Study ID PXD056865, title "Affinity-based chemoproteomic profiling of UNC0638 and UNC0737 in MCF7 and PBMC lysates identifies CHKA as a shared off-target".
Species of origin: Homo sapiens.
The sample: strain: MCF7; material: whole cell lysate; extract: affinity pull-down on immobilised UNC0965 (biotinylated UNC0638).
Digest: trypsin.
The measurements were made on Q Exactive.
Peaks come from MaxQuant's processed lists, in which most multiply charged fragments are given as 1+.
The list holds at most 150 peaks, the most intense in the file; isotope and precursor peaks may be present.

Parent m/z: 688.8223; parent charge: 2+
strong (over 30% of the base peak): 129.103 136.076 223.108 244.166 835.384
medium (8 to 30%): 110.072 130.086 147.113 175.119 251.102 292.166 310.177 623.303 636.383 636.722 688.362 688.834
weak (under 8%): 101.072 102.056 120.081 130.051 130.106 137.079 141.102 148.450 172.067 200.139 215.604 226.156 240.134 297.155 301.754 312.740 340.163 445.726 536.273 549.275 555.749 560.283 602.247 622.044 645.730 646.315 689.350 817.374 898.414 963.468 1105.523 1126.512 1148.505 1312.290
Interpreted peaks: {"129.103": "y1-H2O", "835.384": "y7", "136.076": "Y immonium", "223.108": "a2", "251.102": "b2", "147.113": "y1", "310.177": "y2", "623.303": "y5", "292.166": "y2-H2O", "130.086": "y1-NH3", "226.156": "int(KP)", "130.106": "y1-H2O isotope", "102.056": "E immonium", "817.374": "y7-H2O", "536.273": "y4", "137.079": "Y immonium isotope"}
Proposed peptide: SYYKPDSPEYK
Assignment confidence: near certain, 99%
Runners-up: none found
PTMs: none | Chemical formula: C64H89N13O21 | Calculated monoisotopic mass: 1375.6296 Da | Precursor mass error: +0.3 ppm | Intensity explained: 61% | Backbone bonds with an ion: 6 of 10 | Protein: Protein polybromo-1 (PBRM1, Q86U86) | Location: 125-135 | Stretches of unproven order: S1-Y2, Y3-K4, P5-D6, P8-E9